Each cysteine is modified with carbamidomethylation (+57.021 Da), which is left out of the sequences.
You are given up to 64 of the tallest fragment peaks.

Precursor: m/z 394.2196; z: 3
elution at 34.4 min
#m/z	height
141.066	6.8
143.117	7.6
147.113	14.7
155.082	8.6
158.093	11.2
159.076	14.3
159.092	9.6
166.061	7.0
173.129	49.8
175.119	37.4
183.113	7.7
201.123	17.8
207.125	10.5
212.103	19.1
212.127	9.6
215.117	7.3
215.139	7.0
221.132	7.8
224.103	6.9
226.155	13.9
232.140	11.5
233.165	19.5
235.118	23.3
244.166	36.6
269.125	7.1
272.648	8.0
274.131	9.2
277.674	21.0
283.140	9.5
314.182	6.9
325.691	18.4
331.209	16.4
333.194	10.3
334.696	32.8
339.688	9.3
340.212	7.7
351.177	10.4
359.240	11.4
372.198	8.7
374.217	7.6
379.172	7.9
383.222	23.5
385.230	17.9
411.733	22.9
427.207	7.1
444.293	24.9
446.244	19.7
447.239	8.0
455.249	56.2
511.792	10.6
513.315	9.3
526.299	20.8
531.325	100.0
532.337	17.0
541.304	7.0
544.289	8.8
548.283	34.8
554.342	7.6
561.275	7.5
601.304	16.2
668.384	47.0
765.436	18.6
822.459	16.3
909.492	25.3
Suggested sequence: ASLSGPHSIVGR
Conf.: 99%
Close rivals: -
Precursor error: +0.8 ppm
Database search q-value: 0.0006
Protein match: Superoxide dismutase [Cu-Zn] (SOD3, A0A9L0SUY6)
Residues: 221-232
Observed mass: 1179.637 Da
Labelled peaks: 141.066 [b2-18], 155.082 [GP internal], 158.093 [y1-17], 159.076 [b2], 173.129 [SL-28 internal], 175.119 [y1], 183.113 [SL-18 internal], 201.123 [SL internal], 207.125 [PH-28 internal], 215.117 [y2-17], 232.140 [y2], 235.118 [PH internal], 244.166 [a3], 314.182 [y3-17], 325.691 [y6-18^2], 331.209 [y3], 334.696 [y6^2], 374.217 [y7-18^2], 379.172 [SGPH internal], 383.222 [y7^2], 411.733 [y8^2], 444.293 [y4], 446.244 [y9-18^2], 455.249 [y9^2], 511.792 [y10^2], 513.315 [y5-18], 531.325 [y5], 668.384 [y6], 765.436 [y7], 822.459 [y8], 909.492 [y9]

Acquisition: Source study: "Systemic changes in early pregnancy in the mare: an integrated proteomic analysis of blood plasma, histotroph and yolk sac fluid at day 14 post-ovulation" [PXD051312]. This one is from Equus caballus. Plasma lysed in Na2CO3 with inhibitors, sonicated, urea/thiourea denatured, reduced (DTT), alkylated (iodoacetamide), Lys-C/trypsin digested, lipids precipitated with formic acid, desalted; processed in batches of 12; LC-MS/MS on Orbitrap (Exactive Plus / Exploris 480). The peptides result from digestion with trypsin. The peptide ions were fragmented by HCD.